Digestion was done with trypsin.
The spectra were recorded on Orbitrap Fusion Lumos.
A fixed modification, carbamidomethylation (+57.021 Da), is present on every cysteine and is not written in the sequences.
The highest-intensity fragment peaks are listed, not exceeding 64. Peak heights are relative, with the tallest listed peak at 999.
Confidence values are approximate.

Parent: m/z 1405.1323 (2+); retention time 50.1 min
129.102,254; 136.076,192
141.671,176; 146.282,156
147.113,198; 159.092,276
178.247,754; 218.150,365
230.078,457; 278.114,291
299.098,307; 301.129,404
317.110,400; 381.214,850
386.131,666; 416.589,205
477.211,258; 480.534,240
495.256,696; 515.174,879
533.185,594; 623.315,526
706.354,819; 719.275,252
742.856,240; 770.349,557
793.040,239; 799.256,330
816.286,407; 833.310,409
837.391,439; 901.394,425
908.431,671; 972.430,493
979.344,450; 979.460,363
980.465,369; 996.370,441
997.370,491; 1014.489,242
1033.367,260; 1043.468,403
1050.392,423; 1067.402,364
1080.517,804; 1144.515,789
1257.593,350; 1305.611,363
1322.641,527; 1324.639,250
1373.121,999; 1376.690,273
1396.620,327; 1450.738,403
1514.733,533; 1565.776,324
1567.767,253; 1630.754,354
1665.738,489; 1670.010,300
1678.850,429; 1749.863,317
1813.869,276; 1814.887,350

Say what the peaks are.
147.113 -> y1 | 218.150 -> y2 | 381.214 -> y3 | 495.256 -> y4 | 623.315 -> y5 | 770.349 -> y6 | 901.394 -> y7 | 972.430 -> y8 | 1043.468 -> y9 | 1144.515 -> y10 | 1257.593 -> y11 | 1514.733 -> y13 | 1813.869 -> y16 | 230.078 -> b2 | 317.110 -> b3 | 533.185 -> b5 | 833.310 -> b7 | 996.370 -> b8 | 1067.402 -> b9 | 1665.738 -> b14 | 129.102 -> y1-H2O | 706.354 -> y6-CH4SO | 837.391 -> y7-CH4SO | 908.431 -> y8-CH4SO | 1080.517 -> y10-CH4SO | 1322.641 -> y12-CH4SO | 1450.738 -> y13-CH4SO | 1678.850 -> y15-CH4SO | 980.465 -> y17-NH3(2+) | 299.098 -> b3-H2O | 386.131 -> b4-H2O | 515.174 -> b5-H2O | 816.286 -> b7-NH3 | 979.344 -> b8-NH3 | 1050.392 -> b9-NH3 | 1373.121 -> prec-CH4SO(2+) | 1396.620 -> prec-NH3(2+) | 278.114 -> int. NY | 301.129 -> int. WN | 477.211 -> int. QNYA | 136.076 -> imm(Y) | 159.092 -> imm(W) | 997.370 -> b8 M+1 | 1814.887 -> y16 M+1

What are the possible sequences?
DNSSEWNYALDKELTAAMM[Oxidation]QNYAK
How sure: very likely

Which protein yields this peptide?
Dipeptidyl-peptidase (CTM59_08010, A0A2M8TJI1), residues 432 to 455 (other genes whose proteins hold it: 12).

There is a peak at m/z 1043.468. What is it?
At m/z 1043.468 the ion is y9, which denotes the last 9 residues (AAMMQNYAK), charge 1+.